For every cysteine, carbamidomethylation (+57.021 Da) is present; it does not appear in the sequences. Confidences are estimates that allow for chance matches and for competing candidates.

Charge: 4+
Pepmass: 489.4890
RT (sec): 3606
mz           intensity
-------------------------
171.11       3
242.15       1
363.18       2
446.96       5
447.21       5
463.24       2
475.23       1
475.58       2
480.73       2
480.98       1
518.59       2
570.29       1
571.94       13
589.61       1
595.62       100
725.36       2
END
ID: GLACEERDVSLPQSEHK
Match confidence: 90%
Next best: none
Mods: only the fixed ones | Molecular formula: C80H131N25O30S | Theoretical neutral mass: 1953.9214 Da | Precursor error: +2.8 ppm | Share of listed intensity explained: 97% | Bond coverage: 8 of 16 | From protein: Ganglioside-induced differentiation-associated protein 1-like 1 (Gdap1l1, Q8VE33) | Location: 72-88 | Observed mass: 1953.927 Da | Residues the ladder does not order: E6-R7, D8-V9, S10-L11, P12-K17
Fragment assignments: b2 at 171.11; b3 at 242.15; y6^2 at 363.18; y15^4 at 446.96; y15^4 13C at 447.21; y8^2 at 463.24; y16^4 at 475.23; y12^3 at 475.58; y13^3 at 518.59; y10^2 at 570.29; y14^3 at 571.94; y15^3 at 595.62; y6 at 725.36

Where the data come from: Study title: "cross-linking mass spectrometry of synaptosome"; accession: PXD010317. Sample source (organism): Mus musculus. Recorded for this sample: run type: fraction series; strain: C57BL/6; material: cerebellum; extract: synaptosome fraction; treatment: DSSO cross-linking; fraction: SCX fraction 18. The sample was digested using trypsin. MS/MS on LTQ Orbitrap Elite, fragmentation by CID.